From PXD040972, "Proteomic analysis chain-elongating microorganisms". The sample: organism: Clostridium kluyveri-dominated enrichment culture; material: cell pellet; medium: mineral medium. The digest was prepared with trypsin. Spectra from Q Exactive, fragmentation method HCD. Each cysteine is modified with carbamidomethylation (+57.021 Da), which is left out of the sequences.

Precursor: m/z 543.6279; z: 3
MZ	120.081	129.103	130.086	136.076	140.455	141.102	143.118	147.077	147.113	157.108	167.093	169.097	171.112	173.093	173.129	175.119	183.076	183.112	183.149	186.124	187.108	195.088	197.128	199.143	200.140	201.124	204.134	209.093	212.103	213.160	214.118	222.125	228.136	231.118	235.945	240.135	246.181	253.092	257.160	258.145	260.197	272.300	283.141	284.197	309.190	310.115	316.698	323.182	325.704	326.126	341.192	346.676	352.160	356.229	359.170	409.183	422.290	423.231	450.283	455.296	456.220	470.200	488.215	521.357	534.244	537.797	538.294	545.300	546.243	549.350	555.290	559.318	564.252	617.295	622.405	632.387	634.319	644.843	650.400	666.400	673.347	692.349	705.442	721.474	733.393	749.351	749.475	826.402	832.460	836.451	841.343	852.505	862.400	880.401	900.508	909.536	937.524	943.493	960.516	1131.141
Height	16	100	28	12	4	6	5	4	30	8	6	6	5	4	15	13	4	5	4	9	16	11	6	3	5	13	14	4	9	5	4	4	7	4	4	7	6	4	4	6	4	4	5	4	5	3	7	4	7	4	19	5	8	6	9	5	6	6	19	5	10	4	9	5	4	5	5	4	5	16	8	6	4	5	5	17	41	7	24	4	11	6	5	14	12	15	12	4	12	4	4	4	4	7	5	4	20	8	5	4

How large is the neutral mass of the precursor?
A neutral mass of 1627.862 Da follows from (m/z − 1.00728) × 3.

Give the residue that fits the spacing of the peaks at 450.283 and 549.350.
A gap of 99.067 fits valine (V), residue mass 99.068.

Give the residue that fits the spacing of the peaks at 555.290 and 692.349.
Peak-to-peak difference 137.059; matches histidine (H), residue mass 137.059.

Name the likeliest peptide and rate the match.
- RPPVVTVMGHVDHGK (99%)

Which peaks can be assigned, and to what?
* 147.113 = y1
* 204.134 = y2
* 341.192 = y3
* 456.220 = y4
* 555.290 = y5
* 692.349 = y6
* 346.676 = y6(2+)
* 880.401 = y8
* 450.283 = b4
* 549.350 = b5
* 650.400 = b6
* 325.704 = b6(2+)
* 749.475 = b7
* 937.524 = b9
* 537.797 = b10(2+)
* 644.843 = b12(2+)
* 129.103 = y1-18
* 130.086 = y1-17
* 186.124 = y2-18
* 187.108 = y2-17
* 323.182 = y3-18
* 862.400 = y8-18
* 632.387 = b6-18
* 316.698 = b6-18(2+)
* 422.290 = a4
* 521.357 = a5
* 622.405 = a6
* 721.474 = a7
* 909.536 = a9
* 310.115 = DHG internal
* 326.126 = MGH internal
* 352.160 = HVD internal
* 409.183 = GHVD internal
* 538.294 = b10(2+) iso1

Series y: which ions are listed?
y1, y2, y3, y4, y5, y6 and y8.

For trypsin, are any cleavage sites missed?
Missed cleavages: none.